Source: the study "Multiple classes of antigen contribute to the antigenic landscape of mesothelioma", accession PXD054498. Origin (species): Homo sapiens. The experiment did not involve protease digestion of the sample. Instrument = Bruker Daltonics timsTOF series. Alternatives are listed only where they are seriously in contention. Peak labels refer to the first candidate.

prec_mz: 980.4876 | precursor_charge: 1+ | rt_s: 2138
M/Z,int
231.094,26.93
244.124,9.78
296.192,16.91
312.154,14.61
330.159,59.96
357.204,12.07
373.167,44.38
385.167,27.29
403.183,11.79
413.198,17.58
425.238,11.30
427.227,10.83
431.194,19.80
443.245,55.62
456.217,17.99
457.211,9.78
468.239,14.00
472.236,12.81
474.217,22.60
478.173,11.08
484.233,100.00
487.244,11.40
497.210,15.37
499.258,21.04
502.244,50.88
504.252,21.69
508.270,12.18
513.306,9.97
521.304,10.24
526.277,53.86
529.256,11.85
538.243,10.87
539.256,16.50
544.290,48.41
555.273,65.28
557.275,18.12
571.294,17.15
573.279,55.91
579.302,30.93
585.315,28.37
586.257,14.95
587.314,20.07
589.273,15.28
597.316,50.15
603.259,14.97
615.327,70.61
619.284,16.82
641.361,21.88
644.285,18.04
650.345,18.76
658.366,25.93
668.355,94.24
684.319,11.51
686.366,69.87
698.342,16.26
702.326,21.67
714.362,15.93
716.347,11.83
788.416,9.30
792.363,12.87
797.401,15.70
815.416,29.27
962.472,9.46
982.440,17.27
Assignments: 538.243 = y5, 231.094 = b2, 330.159 = b3, 443.245 = b4, 544.290 = b5, 615.327 = b6, 686.366 = b7, 425.238 = b4-H2O, 526.277 = b5-H2O, 597.316 = b6-H2O, 668.355 = b7-H2O, 797.401 = b8-H2O, 658.366 = a7, 962.472 = precursor-H2O, 244.124 = TAA internal, 357.204 = ITAA internal, 373.167 = TAAE internal
Proposed peptide: TEVITAAEF
P(correct): 99%
Other candidates: none found
Mods: none; Error: -6.0 ppm; Explained intensity: 40%; Bonds covered: 6 of 8; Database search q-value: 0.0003